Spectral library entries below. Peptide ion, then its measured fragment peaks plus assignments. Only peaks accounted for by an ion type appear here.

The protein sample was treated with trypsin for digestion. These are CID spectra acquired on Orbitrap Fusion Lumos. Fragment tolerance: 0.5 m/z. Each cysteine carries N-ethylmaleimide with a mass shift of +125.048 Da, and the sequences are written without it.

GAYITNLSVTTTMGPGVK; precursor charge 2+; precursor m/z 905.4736
400.2 12 [y(4)]
457.1 19 [y(5)]
506.1 6 [b(5)]
588.2 22 [y(6)]
603.1 6 [b(6)-NH3]
620.1 6 [b(6)]
689.2 24 [y(7)]
715.1 7 [b(7)-H2O]
716.2 29 [b(7)-NH3]
733.2 23 [b(7)]
790.2 30 [y(8)]
803.2 12 [b(8)-NH3]
820.2 9 [b(8)]
891.3 56 [y(9)]
919.3 9 [b(9)]
990.4 28 [y(10)]
1002.3 6 [b(10)-H2O]
1020.4 12 [b(10)]
1077.6 100 [y(11)]
1103.5 8 [b(11)-H2O]
1190.4 20 [y(12)]
1204.5 9 [b(12)-H2O]
1304.6 16 [y(13)]
1335.5 11 [b(13)-H2O]
1353.5 8 [b(13)]
1405.6 16 [y(14)]
1410.7 10 [b(14)]
1663.7 8 [b(17)]
Confidence: 99%

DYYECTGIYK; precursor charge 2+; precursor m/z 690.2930
251.1 24 [a(2)]
279.1 24 [b(2)]
310.1 13 [y(2)]
442.1 24 [b(3)]
480.1 11 [y(4)]
551.1 41 [y(8) 2+]
571.0 22 [b(4)]
581.1 10 [y(5)]
681.1 16 [precursor-H2O 2+]
809.1 40 [y(6)]
938.3 72 [y(7)]
1070.2 13 [b(8)]
1101.4 100 [y(8)]
1233.4 13 [b(9)]
Confidence: 99%

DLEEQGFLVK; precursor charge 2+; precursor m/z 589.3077
201.1 20 [a(2)]
229.1 25 [b(2) or y(2)-NH3]
358.1 13 [b(3)]
359.2 22 [y(3)]
475.0 35 [y(8) 2+]
487.1 27 [b(4)]
506.1 16 [y(4)]
531.9 12 [y(9) 2+]
563.1 38 [y(5)]
580.4 100 [precursor-H2O 2+]
615.0 13 [b(5)]
691.3 27 [y(6)]
819.0 19 [b(7)]
820.2 62 [y(7)]
932.3 19 [b(8)]
949.3 62 [y(8)]
1013.3 10 [b(9)-H2O]
1031.4 55 [b(9)]
Confidence: 99%

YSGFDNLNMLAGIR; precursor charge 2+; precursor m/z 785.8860
345.2 80 [y(3)]
416.1 76 [y(4)]
529.1 62 [y(5)]
570.0 39 [b(5)]
660.4 83 [y(6)]
774.2 100 [y(7)]
776.7 57 [precursor-H2O 2+]
797.2 31 [b(7)]
887.3 78 [y(8)]
1001.5 86 [y(9)]
1116.3 59 [y(10)]
Confidence: 99%